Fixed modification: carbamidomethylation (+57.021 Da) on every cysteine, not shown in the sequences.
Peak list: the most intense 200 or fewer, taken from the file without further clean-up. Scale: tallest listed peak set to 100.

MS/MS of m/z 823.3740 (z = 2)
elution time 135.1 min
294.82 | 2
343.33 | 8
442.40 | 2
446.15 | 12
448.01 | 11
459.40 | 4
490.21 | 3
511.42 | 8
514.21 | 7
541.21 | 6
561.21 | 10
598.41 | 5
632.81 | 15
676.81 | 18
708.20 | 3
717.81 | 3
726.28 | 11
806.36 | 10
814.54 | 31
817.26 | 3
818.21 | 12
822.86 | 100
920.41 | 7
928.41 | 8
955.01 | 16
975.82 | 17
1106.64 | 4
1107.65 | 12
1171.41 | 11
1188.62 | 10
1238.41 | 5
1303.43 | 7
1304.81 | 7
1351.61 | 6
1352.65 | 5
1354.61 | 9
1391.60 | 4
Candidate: MYGGMWDFEADPVK
Assignment confidence: probable, 90%
Lower-ranked matches: n/a
Modifications: none
Molecular formula: C75H104N16O22S2
Calculated monoisotopic mass: 1644.6953 Da
Precursor mass error: +23.2 ppm
Matched intensity: 20%
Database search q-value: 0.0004
Taxon: Desulfococcus multivorans
Neutral mass: 1644.733 Da
Order not shown by the fragments: M1-Y2, G3-M5, D7-D11, P12-K14
Fragment annotation:
343.33: y3
920.41: y8
1106.64: y9
1351.61: y12
726.28: b6
1303.43: b11
708.20: b6-H2O
814.54: prec-H2O²⁺
1352.65: y12 iso1

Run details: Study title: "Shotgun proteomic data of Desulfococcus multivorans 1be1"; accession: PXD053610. The sample was obtained from Desulfococcus multivorans DSM 2059. Experimental condition: strain: 1be1 (DSM 2059); material: cells; extract: whole-cell lysate, tryptic digest (soluble proteins, shotgun). The proteins were cleaved with trypsin. Instrument for these spectra: Bruker Daltonics amaZon series. Expect fragment mass errors of up to 0.5 m/z.